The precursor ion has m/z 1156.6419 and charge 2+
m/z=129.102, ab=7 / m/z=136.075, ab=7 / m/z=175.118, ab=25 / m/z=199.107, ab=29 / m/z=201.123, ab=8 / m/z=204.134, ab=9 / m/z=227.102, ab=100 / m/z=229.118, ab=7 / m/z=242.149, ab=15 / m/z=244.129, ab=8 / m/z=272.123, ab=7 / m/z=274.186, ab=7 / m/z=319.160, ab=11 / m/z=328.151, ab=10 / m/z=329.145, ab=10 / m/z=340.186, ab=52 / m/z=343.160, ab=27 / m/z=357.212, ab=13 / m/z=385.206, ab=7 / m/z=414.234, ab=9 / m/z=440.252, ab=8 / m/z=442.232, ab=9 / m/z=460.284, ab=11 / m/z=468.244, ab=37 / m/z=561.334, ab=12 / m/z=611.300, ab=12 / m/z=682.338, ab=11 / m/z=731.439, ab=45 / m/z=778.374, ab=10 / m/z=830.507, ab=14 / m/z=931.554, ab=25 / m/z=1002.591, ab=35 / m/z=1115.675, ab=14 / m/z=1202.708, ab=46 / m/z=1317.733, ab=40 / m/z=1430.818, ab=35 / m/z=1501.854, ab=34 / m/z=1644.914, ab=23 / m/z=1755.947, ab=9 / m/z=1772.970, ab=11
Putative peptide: VTPELQE(me)ALDSLATVGLTSVVR
Est. probability: 90%
PTMs: methylation on E7
Formula: C101H174N26O35
Monoisotopic mass: 2311.2635 Da
Explained intensity: 89%
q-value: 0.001
From protein: HEAT repeat domain-containing protein (TDE_2349, Q73K73)
Residues the ladder does not order: V1-T2, P3-L5, G16-L17, S19-V20
Interpreted peaks:
m/z=129.102, ab=7, ion=? / m/z=136.075, ab=7, ion=? / m/z=175.118, ab=25, ion=y1 / m/z=199.107, ab=29, ion=internal TP / m/z=201.123, ab=8, ion=b2 / m/z=204.134, ab=9, ion=? / m/z=227.102, ab=100, ion=internal PE / m/z=229.118, ab=7, ion=internal LD / m/z=242.149, ab=15, ion=internal LQ / m/z=244.129, ab=8, ion=internal QE(me)-CO / m/z=272.123, ab=7, ion=internal QE(me) / m/z=274.186, ab=7, ion=y2 / m/z=319.160, ab=11, ion=? / m/z=328.151, ab=10, ion=internal TPE / m/z=329.145, ab=10, ion=? / m/z=340.186, ab=52, ion=internal PEL / m/z=343.160, ab=27, ion=internal QE(me)A / m/z=357.212, ab=13, ion=? / m/z=385.206, ab=7, ion=internal LQE(me) / m/z=414.234, ab=9, ion=? / m/z=440.252, ab=8, ion=? / m/z=442.232, ab=9, ion=? / m/z=460.284, ab=11, ion=y4 / m/z=468.244, ab=37, ion=internal PELQ / m/z=561.334, ab=12, ion=y5 / m/z=611.300, ab=12, ion=internal PELQE(me) / m/z=682.338, ab=11, ion=internal PELQE(me)A / m/z=731.439, ab=45, ion=y7 / m/z=778.374, ab=10, ion=? / m/z=830.507, ab=14, ion=y8 / m/z=931.554, ab=25, ion=y9 / m/z=1002.591, ab=35, ion=y10 / m/z=1115.675, ab=14, ion=y11 / m/z=1202.708, ab=46, ion=y12 / m/z=1317.733, ab=40, ion=y13 / m/z=1430.818, ab=35, ion=y14 / m/z=1501.854, ab=34, ion=y15 / m/z=1644.914, ab=23, ion=y16 / m/z=1755.947, ab=9, ion=y17-NH3 / m/z=1772.970, ab=11, ion=y17

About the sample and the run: Source organism: Treponema denticola ATCC 35405. Digested with trypsin. Instrument used: Q Exactive.